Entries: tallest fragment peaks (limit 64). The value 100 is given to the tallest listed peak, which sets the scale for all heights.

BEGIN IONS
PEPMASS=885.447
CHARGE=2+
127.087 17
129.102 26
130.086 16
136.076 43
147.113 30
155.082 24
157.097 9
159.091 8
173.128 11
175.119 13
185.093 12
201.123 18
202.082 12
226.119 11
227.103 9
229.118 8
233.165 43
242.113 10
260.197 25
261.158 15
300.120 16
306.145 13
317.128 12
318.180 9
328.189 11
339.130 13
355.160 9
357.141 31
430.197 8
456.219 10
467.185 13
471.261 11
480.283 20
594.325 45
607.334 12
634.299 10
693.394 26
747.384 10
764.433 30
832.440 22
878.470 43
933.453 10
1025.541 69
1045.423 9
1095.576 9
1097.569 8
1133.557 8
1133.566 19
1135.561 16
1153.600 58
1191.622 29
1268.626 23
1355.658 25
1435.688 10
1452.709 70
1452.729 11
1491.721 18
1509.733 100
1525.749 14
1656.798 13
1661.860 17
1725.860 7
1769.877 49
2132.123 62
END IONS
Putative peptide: LFGPSDGAFNAVNGYIK - 99%
Modified residues: none
Molecular formula: C82H120N20O24
Theoretical neutral mass: 1768.8784 Da
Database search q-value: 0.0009
Protein's organism: Nematostella vectensis
Specificity: one end was not made by the enzyme
Order not shown by the fragments: G7-A8, G14-Y15
Marked peaks:
internal-GP-28	127.087
y_1-18	129.102
y_1-17	130.086
Imm-Y	136.076
y_1	147.113
internal-GP	155.082
internal-PS-28	157.097
internal-PS	185.093
a_2	233.165
internal-GPS	242.113
y_2	260.197
b_2	261.158
internal-PSD	300.120
b_3	318.180
internal-GPSD	357.141
y_4	480.283
y_5	594.325
y_6	693.394
y_7	764.433
y_8	878.470
y_9	1025.541
y_11	1153.600
y_12	1268.626
y_13	1355.658
y_14-17	1435.688
y_14	1452.709
y_15-18	1491.721
y_15	1509.733
y_16	1656.798
p	1769.877

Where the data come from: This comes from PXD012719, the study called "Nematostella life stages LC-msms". Sample organism: Nematostella vectensis. Enzymatic digestion was performed using trypsin. Instrument: Q Exactive. The peak lists were processed by MaxQuant, which moves fragments of known charge to their 1+ m/z.